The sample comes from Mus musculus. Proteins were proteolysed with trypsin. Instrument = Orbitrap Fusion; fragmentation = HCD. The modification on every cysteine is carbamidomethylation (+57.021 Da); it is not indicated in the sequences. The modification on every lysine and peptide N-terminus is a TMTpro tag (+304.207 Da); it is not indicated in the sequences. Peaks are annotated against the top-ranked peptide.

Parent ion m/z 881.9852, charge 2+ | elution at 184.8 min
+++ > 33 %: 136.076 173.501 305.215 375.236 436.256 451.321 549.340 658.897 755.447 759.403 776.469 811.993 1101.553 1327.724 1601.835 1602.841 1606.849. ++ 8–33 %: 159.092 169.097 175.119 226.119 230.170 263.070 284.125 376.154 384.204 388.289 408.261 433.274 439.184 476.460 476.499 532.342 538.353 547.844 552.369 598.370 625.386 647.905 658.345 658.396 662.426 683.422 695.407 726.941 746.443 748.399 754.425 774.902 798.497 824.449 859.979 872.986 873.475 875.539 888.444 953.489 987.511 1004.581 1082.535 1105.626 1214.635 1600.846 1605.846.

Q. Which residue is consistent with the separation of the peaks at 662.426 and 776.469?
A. The step is 114.043; asparagine (N) has residue mass 114.043 and matches it.

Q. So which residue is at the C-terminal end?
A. Residue: arginine (R).

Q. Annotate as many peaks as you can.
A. 175.119 y1 +R, 375.236 y3 +VT, 759.403 y7, 888.444 y8 +E, 987.511 y9 +V, 1101.553 y10 +N, 1214.635 y11 +L, 1327.724 y12 +L, 436.256 b1 +M, 549.340 b2 +L, 662.426 b3 +L, 776.469 b4 +N, 875.539 b5 +V, 1004.581 b6 +E, 1105.626 b7 +T, 408.261 a1, 872.986 prec-H2O^2, 873.475 prec-NH3^2, 284.125 int. PAD, 305.215 whole tag

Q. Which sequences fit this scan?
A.
1. MLLNVETPADVTR (confidence 99%)